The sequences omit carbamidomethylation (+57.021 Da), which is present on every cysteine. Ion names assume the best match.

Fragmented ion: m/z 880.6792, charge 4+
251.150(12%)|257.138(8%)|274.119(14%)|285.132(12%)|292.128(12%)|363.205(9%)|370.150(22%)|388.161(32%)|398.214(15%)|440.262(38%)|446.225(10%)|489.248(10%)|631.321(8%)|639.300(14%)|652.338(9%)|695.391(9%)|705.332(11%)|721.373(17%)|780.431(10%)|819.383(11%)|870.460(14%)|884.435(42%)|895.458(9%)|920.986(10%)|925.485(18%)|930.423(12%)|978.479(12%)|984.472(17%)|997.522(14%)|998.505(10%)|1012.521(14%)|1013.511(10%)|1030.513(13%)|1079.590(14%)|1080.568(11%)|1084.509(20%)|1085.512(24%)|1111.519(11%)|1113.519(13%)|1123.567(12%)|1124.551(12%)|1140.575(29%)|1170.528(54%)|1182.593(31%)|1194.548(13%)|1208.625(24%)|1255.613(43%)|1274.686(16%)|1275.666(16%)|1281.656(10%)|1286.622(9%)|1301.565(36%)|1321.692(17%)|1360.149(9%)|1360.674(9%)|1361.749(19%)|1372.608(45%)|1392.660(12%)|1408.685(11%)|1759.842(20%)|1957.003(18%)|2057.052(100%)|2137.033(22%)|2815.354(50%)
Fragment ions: 2815.354 -> y24, 1255.613 -> y11, 388.161 -> b3, 1140.575 -> y10, 370.150 -> b3-H2O, 925.485 -> y8, 1012.521 -> y9, 1392.660 -> y12, 705.332 -> b6, 695.391 -> y6
Possible sequences: {"SYHFGLPFALYGDRFDQIHDQSTENHVAVR": "fairly confident, 90%"}
PTMs: none
Formula: C159H227N45O47
Theoretical neutral mass: 3518.6756 Da
Precursor mass error: +3.4 ppm
Matched intensity: 20%
Bond coverage: 8 of 29
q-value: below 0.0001
Taxon: Schistosoma mansoni
Residues whose order the peaks leave open: S1-H3, F4-L6, P7-I18, T23-E24, N25-R30

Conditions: The biological material was derived from Schistosoma mansoni. Proteolytic enzyme: trypsin.